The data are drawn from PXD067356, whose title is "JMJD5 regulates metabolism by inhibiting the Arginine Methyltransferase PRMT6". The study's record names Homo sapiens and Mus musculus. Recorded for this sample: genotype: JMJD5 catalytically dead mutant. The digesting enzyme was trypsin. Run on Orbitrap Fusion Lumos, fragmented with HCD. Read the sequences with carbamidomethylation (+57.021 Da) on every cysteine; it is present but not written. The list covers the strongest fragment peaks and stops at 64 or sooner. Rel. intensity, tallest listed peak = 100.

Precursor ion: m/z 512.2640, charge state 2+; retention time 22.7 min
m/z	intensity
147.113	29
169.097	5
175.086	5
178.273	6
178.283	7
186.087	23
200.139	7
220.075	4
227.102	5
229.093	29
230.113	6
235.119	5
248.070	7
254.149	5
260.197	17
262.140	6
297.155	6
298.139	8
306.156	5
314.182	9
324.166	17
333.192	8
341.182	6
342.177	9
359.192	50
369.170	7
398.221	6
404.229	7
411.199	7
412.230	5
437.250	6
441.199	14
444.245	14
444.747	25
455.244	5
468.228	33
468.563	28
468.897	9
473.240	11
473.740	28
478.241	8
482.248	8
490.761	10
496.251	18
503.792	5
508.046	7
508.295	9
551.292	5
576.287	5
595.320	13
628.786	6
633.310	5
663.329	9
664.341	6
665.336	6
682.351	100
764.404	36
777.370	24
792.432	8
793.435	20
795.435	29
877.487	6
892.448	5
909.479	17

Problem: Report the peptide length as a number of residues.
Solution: 9 residues long.

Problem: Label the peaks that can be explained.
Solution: 147.11 (y1), 262.14 (y2), 359.19 (y3), 496.25 (y4), 595.32 (y5), 682.35 (y6), 795.44 (y7), 398.22 (y7(2+)), 909.48 (y8), 455.24 (y8(2+)), 229.09 (b2), 342.18 (b3), 665.34 (b6), 341.18 (y3-18), 478.24 (y4-18), 664.34 (y6-18), 892.45 (y8-17), 324.17 (b3-18), 411.20 (b4-18), 314.18 (a3), 235.12 (internal-HP), 437.25 (internal-ISVH)

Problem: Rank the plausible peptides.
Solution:
  [Carbamyl]-ANISVHPDK | very likely, 90%

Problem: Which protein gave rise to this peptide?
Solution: General transcription factor 3C polypeptide 5 (GTF3C5, Q9Y5Q8, Homo sapiens), residues 271 to 279.

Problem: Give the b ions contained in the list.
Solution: b2, b3 and b6.

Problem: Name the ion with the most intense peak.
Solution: Peak m/z 682.351 -> y6: the last 6 residues (SVHPDK), charge 1+.

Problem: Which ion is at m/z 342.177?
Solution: m/z 342.177 is due to b3, that is, the first 3 residues (ANI), charge 1+.